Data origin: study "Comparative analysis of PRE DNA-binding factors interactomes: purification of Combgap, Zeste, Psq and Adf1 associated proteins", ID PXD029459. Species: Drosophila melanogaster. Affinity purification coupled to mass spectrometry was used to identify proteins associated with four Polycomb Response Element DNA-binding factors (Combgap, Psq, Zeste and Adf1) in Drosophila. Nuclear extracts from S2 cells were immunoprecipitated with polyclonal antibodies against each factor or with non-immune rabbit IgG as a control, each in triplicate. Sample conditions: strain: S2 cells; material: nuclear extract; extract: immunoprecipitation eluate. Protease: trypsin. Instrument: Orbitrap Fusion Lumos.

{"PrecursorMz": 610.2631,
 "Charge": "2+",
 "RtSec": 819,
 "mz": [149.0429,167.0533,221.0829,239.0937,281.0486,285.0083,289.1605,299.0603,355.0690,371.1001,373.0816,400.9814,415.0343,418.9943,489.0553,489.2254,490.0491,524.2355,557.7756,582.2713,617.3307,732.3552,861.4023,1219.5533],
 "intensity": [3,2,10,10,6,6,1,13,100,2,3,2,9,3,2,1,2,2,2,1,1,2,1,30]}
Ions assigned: 289.16: y2 +NR; 617.33: y5 +KAE; 732.36: y6 +D; 861.40: y7 +E; 524.24: y9++ +DA
Best hit: GDDAEDKAENR, highly likely, 90%
Formula: C46H74N16O23
Calculated monoisotopic mass: 1218.5113 Da
Bond coverage: 5 of 10
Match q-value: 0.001
Protein: Probable prefoldin subunit 2 (Pfdn2, Q9VTE5)
Species: Drosophila melanogaster
Precursor neutral mass: 1218.512 Da
Order taken from the database: G1-D2, D3-A4, K7-E9, N10-R11